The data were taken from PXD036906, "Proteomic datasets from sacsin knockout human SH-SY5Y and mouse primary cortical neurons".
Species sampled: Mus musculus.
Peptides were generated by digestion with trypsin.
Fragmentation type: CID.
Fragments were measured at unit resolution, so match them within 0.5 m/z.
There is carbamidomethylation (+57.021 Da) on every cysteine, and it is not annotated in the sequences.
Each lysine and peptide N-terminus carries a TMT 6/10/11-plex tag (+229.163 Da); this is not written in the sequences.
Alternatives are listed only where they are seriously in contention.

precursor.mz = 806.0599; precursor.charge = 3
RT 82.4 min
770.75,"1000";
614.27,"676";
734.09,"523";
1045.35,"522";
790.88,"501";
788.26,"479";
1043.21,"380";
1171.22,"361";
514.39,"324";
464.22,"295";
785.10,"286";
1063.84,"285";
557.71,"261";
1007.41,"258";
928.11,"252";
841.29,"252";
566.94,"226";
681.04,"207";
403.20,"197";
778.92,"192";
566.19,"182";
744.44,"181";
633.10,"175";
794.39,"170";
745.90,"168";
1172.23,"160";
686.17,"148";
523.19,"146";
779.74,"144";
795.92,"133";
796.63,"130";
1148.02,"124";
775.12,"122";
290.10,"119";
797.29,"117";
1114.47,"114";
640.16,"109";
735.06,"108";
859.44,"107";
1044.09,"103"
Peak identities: y2 +DR 290.10, y3 +L 403.20, y4 +Y 566.19, y5 +D 681.04, y6 +C 841.29, y7 +S 928.11, y8 +D 1043.21, y9 +Q 1171.22, y11^2 +SL 686.17, b4 633.10, b5 +T 734.09, b8 +PTI 1045.35, b9^2 +S 566.94, b13^2 788.26, b16^2 +CDY 1007.41, b17^2 +L 1063.84, b9-H2O 1114.47, b9-H2O^2 557.71, b10-H2O^2 614.27, b14-H2O^2 859.44, b5 M+1 735.06, y8 M+1 1044.09, y9 M+1 1172.23
Possible identities: {"NAFATPTISLQDSCDYLDR": "99%"}
Modified residues: only the fixed ones
Error: -0.0 ppm
Explained intensity: 60%
Bond coverage: 12 of 18
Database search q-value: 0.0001
Protein's organism: Mus musculus